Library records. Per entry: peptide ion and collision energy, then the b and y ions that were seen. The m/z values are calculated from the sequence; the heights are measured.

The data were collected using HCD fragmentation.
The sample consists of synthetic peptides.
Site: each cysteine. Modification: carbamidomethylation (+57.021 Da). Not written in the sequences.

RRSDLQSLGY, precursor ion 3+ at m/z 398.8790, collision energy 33
182.081;100.0 [y1], 239.103;28.1 [y2], 258.138;68.1 [b4^2+], 313.210;5.5 [b2], 314.680;16.3 [b5^2+], 378.709;65.0 [b6^2+],
422.225;83.7 [b7^2+], 478.767;13.9 [b8^2+], 507.278;33.1 [b9^2+], 515.268;5.6 [b4], 628.353;8.3 [b5], 756.411;5.9 [b6]

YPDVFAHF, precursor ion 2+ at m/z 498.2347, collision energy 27
166.086;3.6 [y1], 261.123;7.1 [b2], 303.145;12.3 [y2], 374.182;4.3 [y3], 376.150;3.9 [b3], 415.695;6.7 [b7^2+],
416.703;100.0 [y7^2+], 475.219;2.1 [b4], 521.251;10.7 [y4], 620.319;10.8 [y5], 622.287;0.5 [b5], 693.324;3.6 [b6],
735.346;31.1 [y6], 830.383;1.3 [b7], 832.399;30.2 [y7]

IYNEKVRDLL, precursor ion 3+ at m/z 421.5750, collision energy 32
132.102;65.9 [y1], 245.186;11.5 [y2], 372.242;11.6 [y6^2+], 436.764;15.2 [y7^2+], 493.785;49.3 [y8^2+], 509.769;15.4 [b8^2+],
516.314;49.9 [y4], 566.311;7.4 [b9^2+], 575.317;87.2 [y9^2+], 615.382;100.0 [y5], 743.477;88.2 [y6], 872.520;87.4 [y7],
986.563;32.0 [y8]

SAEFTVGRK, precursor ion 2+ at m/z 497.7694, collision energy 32
147.113;100.0 [y1], 159.076;40.4 [b2], 230.156;6.8 [y4^2+], 288.119;13.5 [b3], 354.214;9.8 [y6^2+], 360.235;14.1 [y3],
418.735;7.8 [y7^2+], 454.253;12.1 [y8^2+], 459.304;16.3 [y4], 536.235;7.0 [b5], 560.352;43.0 [y5], 707.420;40.0 [y6],
836.462;28.1 [y7], 848.426;10.9 [b8]

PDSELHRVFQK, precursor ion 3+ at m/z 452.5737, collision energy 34
147.113;36.0 [y1], 213.087;32.2 [b2], 275.171;8.2 [y2], 300.119;8.4 [b3], 340.156;1.4 [b6^2+], 407.738;15.7 [y6^2+],
418.206;27.0 [b7^2+], 422.240;12.0 [y3], 429.162;10.1 [b4], 464.280;26.2 [y7^2+], 467.741;19.2 [b8^2+], 521.308;5.3 [y4],
528.801;8.3 [y8^2+], 541.275;14.3 [b9^2+], 572.317;63.1 [y9^2+], 605.304;8.4 [b10^2+], 629.831;100.0 [y10^2+], 677.409;14.8 [y5],
679.305;2.4 [b6], 814.468;25.2 [y6], 835.406;2.7 [b7], 927.552;9.6 [y7], 934.474;2.2 [b8], 1056.595;2.1 [y8],
1081.542;2.9 [b9]

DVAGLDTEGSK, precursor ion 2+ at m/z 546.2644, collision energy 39
147.113;16.0 [y1], 215.103;100.0 [b2], 234.145;18.1 [y2], 286.140;22.1 [b3], 291.166;76.0 [y3], 343.161;8.4 [b4],
420.209;31.4 [y4], 521.257;59.5 [y5], 636.284;56.9 [y6], 749.368;18.1 [y7], 806.389;50.9 [y8], 877.426;61.4 [y9]